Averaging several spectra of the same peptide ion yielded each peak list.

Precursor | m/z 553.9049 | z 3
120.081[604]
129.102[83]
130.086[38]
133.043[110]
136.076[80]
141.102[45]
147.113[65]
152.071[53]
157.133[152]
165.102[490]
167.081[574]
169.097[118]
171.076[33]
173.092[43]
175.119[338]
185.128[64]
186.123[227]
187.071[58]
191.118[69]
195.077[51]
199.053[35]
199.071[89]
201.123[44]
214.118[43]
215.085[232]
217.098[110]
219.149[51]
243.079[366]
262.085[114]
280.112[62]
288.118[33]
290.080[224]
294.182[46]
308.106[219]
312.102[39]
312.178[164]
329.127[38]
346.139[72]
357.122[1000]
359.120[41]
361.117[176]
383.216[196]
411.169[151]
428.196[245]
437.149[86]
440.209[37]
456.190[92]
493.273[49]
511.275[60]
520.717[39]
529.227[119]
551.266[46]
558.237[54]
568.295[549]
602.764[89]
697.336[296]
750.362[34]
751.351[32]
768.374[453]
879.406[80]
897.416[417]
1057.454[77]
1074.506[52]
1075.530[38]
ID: E(-18.01)MNVFC(+57.02)EAEGQAHR, 0.99
Formula: C68H102N22O23S2; Monoisotopic mass: 1658.6930 Da; Intensity explained: 71%; Bonds covered: 12 of 13
Ion assignments: 357.122 is b3 | 120.081 is immonium F | 568.295 is y5 | 768.374 is y7 | 897.416 is y8 | 243.079 is b2 | 175.119 is y1 | 697.336 is y6 | 428.196 is a4 | 215.085 is a2 | 186.123 is int(NV-CO) | 290.080 is int(C(+57.02)E) | 308.106 is int(FC(+57.02)) | 383.216 is y3 | 361.117 is int(C(+57.02)EA) | 312.178 is y2 | 529.227 is y9²⁺ | 262.085 is int(C(+57.02)E-CO) | 133.043 is immonium C(cam) | 456.190 is b4 | 602.764 is y10²⁺ | 437.149 is int(FC(+57.02)E) | 879.406 is y8-H2O | 1057.454 is y9 | 280.112 is int(FC(+57.02)-CO) | 511.275 is y4 | 187.071 is int(EG) | 551.266 is y5-NH3 | 214.118 is int(NV) | 520.717 is y9-NH3²⁺ | 329.127 is a3 | 440.209 is y8-H2O²⁺ | 750.362 is y7-H2O | 751.351 is y7-NH3

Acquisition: organism=Escherichia coli. The spectra were recorded with HCD fragmentation.